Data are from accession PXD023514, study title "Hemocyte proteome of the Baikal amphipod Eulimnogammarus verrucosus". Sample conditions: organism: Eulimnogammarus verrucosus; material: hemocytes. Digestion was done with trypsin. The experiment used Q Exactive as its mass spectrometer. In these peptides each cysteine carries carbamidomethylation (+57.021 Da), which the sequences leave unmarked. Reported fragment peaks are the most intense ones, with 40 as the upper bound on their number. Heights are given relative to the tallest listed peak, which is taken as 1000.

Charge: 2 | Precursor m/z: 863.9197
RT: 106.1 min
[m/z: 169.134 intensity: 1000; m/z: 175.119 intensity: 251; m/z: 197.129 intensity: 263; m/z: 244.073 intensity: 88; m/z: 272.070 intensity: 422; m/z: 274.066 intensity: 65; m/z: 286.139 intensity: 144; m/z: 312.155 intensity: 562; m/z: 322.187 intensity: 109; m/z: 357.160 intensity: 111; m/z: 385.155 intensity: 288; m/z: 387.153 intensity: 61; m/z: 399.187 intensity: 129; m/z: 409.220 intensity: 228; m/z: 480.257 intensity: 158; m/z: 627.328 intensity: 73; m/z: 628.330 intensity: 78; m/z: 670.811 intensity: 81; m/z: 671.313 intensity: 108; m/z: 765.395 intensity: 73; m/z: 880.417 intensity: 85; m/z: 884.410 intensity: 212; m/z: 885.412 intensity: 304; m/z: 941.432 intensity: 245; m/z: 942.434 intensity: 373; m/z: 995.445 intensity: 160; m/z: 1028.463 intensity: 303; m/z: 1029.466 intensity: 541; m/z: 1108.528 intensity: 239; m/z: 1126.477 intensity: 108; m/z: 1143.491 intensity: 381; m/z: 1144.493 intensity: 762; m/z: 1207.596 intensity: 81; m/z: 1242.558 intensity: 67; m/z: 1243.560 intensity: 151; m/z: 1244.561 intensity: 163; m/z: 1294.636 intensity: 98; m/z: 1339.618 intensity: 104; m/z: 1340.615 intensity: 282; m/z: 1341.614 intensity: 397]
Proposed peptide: LGDFSVIDDEFNSIR (good)
Formula: C76H115N19O27
Calculated monoisotopic mass: 1725.8210 Da
Precursor error: +2.2 ppm
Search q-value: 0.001
Observed mass: 1725.825 Da
Order not fixed by the main ion series: L1-D3, E10-I14
Fragment matches:
y1 175.12
y6 765.40
y7 880.42
y8 995.45
y9 1108.53
y10 1207.60
y11 1294.64
b3 286.14